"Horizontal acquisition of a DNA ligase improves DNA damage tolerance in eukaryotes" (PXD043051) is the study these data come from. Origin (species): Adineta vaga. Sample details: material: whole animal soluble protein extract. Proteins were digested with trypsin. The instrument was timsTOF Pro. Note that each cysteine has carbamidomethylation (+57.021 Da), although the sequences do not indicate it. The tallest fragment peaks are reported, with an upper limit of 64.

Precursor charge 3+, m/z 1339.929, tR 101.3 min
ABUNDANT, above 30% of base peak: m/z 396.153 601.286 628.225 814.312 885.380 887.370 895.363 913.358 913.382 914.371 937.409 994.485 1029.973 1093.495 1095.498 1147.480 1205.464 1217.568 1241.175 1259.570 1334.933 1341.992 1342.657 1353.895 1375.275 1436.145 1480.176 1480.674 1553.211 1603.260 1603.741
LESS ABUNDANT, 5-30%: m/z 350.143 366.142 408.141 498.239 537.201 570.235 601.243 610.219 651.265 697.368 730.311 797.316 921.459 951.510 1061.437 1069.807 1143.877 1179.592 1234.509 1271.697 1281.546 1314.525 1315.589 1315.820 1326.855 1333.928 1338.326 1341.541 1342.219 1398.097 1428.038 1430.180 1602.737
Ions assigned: 937.409 y15(2+), 1093.495 y18(2+), 1436.145 y24(2+), 1553.211 y26(2+), 1602.737 y27(2+), 408.141 b3, 628.225 b5, 814.312 b6, 913.382 b7, 1147.480 b9, 1234.509 b10, 610.219 b5-18, 895.363 b7-18, 885.380 a7, 1333.928 p-18(3+), 570.235 internal-YYGW
Peptide: EDYYGWVFSSPQEMLQAIFDSCHFIQGNVCFSR, probable, 90%
Formula: C181H253N45O54S3; Bond coverage: 8 of 32; Measured neutral mass: 4016.765 Da